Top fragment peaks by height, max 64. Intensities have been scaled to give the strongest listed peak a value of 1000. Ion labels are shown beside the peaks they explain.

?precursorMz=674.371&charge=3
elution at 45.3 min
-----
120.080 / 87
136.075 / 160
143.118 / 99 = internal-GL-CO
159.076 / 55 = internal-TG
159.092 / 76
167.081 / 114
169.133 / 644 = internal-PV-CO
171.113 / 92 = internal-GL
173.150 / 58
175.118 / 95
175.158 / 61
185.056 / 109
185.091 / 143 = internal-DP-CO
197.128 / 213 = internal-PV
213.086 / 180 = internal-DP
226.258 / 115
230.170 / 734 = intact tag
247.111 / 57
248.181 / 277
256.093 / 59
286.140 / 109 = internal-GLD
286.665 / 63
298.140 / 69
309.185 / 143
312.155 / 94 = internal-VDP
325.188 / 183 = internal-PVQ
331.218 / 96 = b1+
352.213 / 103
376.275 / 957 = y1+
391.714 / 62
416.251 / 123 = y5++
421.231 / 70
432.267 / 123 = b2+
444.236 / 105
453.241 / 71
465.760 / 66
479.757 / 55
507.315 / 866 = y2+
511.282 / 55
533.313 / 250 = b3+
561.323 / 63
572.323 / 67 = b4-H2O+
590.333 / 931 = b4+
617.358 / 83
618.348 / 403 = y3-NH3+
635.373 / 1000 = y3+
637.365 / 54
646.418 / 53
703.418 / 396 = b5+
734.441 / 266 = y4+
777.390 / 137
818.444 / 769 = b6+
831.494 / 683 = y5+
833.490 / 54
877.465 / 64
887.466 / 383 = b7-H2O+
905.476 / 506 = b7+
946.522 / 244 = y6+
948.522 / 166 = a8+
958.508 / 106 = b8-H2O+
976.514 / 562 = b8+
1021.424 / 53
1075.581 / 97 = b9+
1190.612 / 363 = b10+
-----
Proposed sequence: (+229.16)-TTTGLDSAVDPVQMK(+229.16)
Reliability: 0.99
Calculated mass: 2020.0916 Da | Protein match: ATP-dependent zinc metalloprotease YME1L1 (YME1L1, Q96TA2) | Residues: 320-334

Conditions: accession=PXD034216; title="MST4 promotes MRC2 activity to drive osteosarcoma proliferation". This one is from Homo sapiens. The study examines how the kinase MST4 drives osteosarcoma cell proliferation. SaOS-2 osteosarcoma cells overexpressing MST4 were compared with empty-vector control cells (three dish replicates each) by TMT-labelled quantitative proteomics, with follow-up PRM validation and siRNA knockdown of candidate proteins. Sample conditions: strain: SaOS-2; material: osteosarcoma cells; tmt mix: MST4 overexpression and empty vector control, three replicates each. Digestion enzyme: trypsin. Recorded with HCD fragmentation (instrument: Orbitrap Fusion).